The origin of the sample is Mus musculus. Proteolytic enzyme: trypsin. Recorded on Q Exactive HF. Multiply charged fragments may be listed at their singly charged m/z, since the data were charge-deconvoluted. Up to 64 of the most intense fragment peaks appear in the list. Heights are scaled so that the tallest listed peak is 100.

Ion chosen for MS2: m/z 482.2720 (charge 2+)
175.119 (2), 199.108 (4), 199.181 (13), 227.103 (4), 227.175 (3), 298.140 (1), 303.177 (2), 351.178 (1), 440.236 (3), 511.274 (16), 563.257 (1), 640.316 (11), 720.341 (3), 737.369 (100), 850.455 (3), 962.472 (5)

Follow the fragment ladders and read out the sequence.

The precursor m/z of 482.2720 at charge 2+ translates to a neutral mass of 962.529 Da.

The y series goes from the C-terminus, and its starting value is water plus a proton (19.018):
y1 175.119: +156.101 = R
y2 303.177: +128.058 = Q
y3 440.236: +137.059 = H
y4 511.274: +71.038 = A
y5 640.316: +129.042 = E
y6 737.369: +97.053 = P
y7 850.455: +113.086 = L/I
The whole peptide (MH+) lies 113.08 above the last y ion, matching L/I

The peptide in the match is ILPEAHQR, at 962.530 Da by calculation. The steps do not tell L from I, so the letters chosen there are not shown by the ladders.

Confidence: near certain
Interpreted peaks: y1 at 175.119 | PE-CO internal at 199.108 | a2 at 199.181 | PE internal at 227.103 | b2 at 227.175 | PEA internal at 298.140 | y2 at 303.177 | y3 at 440.236 | y4 at 511.274 | PEAHQ internal at 563.257 | y5 at 640.316 | y6-NH3 at 720.341 | y6 at 737.369 | y7 at 850.455